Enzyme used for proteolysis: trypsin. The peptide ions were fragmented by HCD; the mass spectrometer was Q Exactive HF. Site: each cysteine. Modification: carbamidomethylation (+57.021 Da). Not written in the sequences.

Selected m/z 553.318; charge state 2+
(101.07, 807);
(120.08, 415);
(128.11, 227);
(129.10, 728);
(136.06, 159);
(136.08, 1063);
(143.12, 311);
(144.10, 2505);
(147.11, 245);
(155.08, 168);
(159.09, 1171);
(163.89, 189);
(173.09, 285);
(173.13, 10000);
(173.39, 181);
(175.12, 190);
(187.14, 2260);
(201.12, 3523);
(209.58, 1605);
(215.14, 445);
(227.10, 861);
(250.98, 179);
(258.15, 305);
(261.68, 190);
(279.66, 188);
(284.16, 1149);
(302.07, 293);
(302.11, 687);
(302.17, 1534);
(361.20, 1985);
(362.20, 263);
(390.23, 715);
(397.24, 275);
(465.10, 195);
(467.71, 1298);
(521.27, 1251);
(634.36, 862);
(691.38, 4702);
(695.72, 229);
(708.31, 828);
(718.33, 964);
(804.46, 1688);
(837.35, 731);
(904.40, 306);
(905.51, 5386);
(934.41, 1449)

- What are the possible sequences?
  TVTIGIMSGVK
ID confidence: very strong

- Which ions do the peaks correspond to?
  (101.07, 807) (unassigned);
(120.08, 415) (unassigned);
(128.11, 227) (unassigned);
(129.10, 728) (y(1)-H2O+);
(136.06, 159) (unassigned);
(136.08, 1063) (unassigned);
(143.12, 311) (unassigned);
(144.10, 2505) (unassigned);
(147.11, 245) (y(1)+);
(155.08, 168) (unassigned);
(159.09, 1171) (unassigned);
(163.89, 189) (unassigned);
(173.09, 285) (unassigned);
(173.13, 10000) (a(2)+);
(173.39, 181) (unassigned);
(175.12, 190) (unassigned);
(187.14, 2260) (int. TI-CO);
(201.12, 3523) (b(2)+);
(209.58, 1605) (unassigned);
(215.14, 445) (int. TI);
(227.10, 861) (unassigned);
(250.98, 179) (unassigned);
(258.15, 305) (unassigned);
(261.68, 190) (unassigned);
(279.66, 188) (unassigned);
(284.16, 1149) (b(3)-H2O+);
(302.07, 293) (unassigned);
(302.11, 687) (unassigned);
(302.17, 1534) (b(3)+);
(361.20, 1985) (unassigned);
(362.20, 263) (unassigned);
(390.23, 715) (y(4)+);
(397.24, 275) (b(4)-H2O+);
(465.10, 195) (unassigned);
(467.71, 1298) (unassigned);
(521.27, 1251) (y(5)+);
(634.36, 862) (y(6)+);
(691.38, 4702) (y(7)+);
(695.72, 229) (unassigned);
(708.31, 828) (unassigned);
(718.33, 964) (unassigned);
(804.46, 1688) (y(8)+);
(837.35, 731) (unassigned);
(904.40, 306) (unassigned);
(905.51, 5386) (y(9)+);
(934.41, 1449) (unassigned)

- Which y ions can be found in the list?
  y1, y4, y5, y6, y7, y8 and y9.

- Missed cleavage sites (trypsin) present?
  Missed sites: 0.

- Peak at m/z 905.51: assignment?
  m/z 905.51 is identified as y(9)+, representing the last 9 residues (TIGIMSGVK), charge 1+.

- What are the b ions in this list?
  b2 and b3.